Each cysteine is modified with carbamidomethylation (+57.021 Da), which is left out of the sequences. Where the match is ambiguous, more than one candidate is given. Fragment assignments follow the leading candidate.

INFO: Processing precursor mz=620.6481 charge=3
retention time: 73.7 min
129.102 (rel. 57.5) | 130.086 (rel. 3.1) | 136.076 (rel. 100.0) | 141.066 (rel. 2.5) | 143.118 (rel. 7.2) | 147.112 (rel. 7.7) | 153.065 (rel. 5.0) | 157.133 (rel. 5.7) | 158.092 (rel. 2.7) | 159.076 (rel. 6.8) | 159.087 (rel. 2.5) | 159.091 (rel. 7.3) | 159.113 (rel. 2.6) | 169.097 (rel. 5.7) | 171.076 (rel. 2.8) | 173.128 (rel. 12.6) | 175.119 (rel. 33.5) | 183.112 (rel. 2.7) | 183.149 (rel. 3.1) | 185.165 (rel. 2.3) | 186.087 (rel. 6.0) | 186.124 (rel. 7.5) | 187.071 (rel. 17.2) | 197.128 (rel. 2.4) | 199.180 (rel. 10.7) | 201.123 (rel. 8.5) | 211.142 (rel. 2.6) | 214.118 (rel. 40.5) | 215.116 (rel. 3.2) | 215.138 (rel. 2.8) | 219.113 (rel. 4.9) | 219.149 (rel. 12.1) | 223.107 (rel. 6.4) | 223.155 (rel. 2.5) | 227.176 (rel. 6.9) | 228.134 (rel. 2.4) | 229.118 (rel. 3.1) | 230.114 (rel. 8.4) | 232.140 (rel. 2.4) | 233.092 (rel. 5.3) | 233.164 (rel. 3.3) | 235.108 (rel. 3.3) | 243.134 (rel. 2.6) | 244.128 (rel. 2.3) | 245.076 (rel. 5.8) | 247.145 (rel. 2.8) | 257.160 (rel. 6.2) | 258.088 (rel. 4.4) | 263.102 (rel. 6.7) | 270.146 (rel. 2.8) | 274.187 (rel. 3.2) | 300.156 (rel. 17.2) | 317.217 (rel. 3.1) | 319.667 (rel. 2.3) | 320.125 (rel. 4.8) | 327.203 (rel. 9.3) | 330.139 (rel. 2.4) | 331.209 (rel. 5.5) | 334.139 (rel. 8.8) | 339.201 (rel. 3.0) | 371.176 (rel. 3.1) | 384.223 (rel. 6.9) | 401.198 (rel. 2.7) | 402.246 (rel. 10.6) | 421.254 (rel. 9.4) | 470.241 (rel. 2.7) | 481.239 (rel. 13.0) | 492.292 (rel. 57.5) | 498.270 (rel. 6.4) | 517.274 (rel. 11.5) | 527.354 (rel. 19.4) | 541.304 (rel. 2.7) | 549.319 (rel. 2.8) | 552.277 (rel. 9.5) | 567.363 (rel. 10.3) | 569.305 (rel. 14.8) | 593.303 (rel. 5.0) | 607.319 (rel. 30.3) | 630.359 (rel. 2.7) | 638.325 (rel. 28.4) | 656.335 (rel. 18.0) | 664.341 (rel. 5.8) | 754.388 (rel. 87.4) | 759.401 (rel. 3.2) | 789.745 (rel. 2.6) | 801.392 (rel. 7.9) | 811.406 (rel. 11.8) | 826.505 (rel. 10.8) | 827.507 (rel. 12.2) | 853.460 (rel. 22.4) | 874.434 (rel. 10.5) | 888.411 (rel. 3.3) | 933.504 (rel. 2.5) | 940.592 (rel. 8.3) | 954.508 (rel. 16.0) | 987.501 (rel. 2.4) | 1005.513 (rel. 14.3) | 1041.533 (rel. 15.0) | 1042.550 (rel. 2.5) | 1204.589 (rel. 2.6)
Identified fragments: a2+ 158.092 | y1+ 175.119 | b2+ 186.087 | y2-NH3+ 215.116 | y2+ 232.140 | y3+ 331.209 | y4+ 402.246 | y5+ 517.274 | y6+ 630.359 | y7+ 759.401 | y8+ 874.434 | y9+ 987.501
Suggested sequence: ANAPCIVFIDEIDAVGR (prob. 90%)
PTMs: only the fixed ones; Molecular formula: C81H130N22O26S; Calculated mass: 1858.9247 Da; Precursor error: -1.2 ppm; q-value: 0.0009; Measured neutral mass: 1858.922 Da; Order not fixed by the main ion series: A1-N2, A3-F8
Looks chimeric with: DALLAIDPLGIK [z=2] - y1+ 147.112 | b2+ 187.071 | b3+ 300.156 | y3+ 317.217 | y5+ 527.354 | y8+ 826.505

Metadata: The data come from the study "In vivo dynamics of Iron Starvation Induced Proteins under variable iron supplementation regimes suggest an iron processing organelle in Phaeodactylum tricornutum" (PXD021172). Sample organism: Phaeodactylum tricornutum. The sample: material: cells. Cleaved with trypsin. The mass spectrometer was Q Exactive Plus.